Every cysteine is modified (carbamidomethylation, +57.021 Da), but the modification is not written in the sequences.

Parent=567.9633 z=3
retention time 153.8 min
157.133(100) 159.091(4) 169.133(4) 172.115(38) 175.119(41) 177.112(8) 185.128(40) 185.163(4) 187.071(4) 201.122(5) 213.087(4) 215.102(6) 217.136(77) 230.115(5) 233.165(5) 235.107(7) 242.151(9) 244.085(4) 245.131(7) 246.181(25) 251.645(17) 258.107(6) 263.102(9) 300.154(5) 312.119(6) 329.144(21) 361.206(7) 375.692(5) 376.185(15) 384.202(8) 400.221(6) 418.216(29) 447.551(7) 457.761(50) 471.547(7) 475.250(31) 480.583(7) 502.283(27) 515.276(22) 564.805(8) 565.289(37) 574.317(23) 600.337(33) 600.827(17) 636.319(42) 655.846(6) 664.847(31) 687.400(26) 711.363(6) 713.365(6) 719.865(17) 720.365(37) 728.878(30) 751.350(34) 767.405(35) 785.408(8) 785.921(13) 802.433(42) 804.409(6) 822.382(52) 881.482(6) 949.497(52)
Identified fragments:
mz,ion
175.119,y1+
418.216,y3+
565.289,y4+
636.319,y5+
751.350,y6+
376.185,y6++
822.382,y7+
767.405,b7+
384.202,b7++
375.692,b7-NH3++
242.151,GIA internal
258.107,ADA internal
300.154,IAD internal
159.091,Imm-W
Proposed peptide: KPEQLNGIADAFGWR (95%)
PTMs: none
Explained intensity: 26%
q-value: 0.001
From protein: Probable oxidoreductase (PA1127, Q9I4K8)
Organism: Pseudomonas aeruginosa
Measured neutral mass: 1700.868 Da
Order not shown by the fragments: K1-G7, G13-W14

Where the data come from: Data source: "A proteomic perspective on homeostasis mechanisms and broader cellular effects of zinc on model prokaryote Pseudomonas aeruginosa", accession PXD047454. The analysed material came from Pseudomonas aeruginosa PAO1. Cleaved with trypsin. The instrument used was Q Exactive.